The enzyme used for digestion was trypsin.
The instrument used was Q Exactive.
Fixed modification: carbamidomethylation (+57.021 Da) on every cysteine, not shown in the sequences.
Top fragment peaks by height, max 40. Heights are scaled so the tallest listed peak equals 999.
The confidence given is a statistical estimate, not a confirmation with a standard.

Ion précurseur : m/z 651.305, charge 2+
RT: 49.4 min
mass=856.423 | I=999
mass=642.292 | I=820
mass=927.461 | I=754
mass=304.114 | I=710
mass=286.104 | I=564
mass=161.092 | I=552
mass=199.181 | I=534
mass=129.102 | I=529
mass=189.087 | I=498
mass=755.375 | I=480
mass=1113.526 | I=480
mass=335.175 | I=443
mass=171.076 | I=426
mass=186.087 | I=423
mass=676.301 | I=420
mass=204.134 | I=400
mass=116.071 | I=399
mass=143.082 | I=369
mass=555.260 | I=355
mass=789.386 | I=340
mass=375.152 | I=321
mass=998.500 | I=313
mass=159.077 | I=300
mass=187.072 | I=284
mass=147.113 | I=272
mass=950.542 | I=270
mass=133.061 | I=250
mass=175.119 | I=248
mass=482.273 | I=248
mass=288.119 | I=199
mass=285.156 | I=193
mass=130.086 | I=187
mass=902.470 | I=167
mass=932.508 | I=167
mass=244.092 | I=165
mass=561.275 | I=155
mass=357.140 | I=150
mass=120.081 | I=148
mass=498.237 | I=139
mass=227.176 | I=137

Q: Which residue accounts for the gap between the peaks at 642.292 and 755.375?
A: They sit 113.083 apart, and that matches leucine or isoleucine (L/I) (residue mass 113.084).

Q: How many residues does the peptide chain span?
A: 13 residues long.

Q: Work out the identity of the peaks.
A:
856.423	y8
642.292	y6
927.461	y9
304.114	b3
286.104	b3-H2O
161.092	a2
129.102	y1-H2O
189.087	b2
755.375	y7
1113.526	y11
171.076	b2-H2O
204.134	y2
143.082	int. AA
375.152	b4
998.500	y10
159.077	int. DA-CO
187.072	int. DA
147.113	y1
288.119	int. TDA
130.086	y1-NH3
357.140	b4-H2O

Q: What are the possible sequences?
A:
* STDAATLAGYM[Oxidation]GK	0.99
Probably co-isolated: LSAELLDASNNR [z=2] - y1 175.119, y5 561.275, y6 676.301, y7 789.386, y8 902.470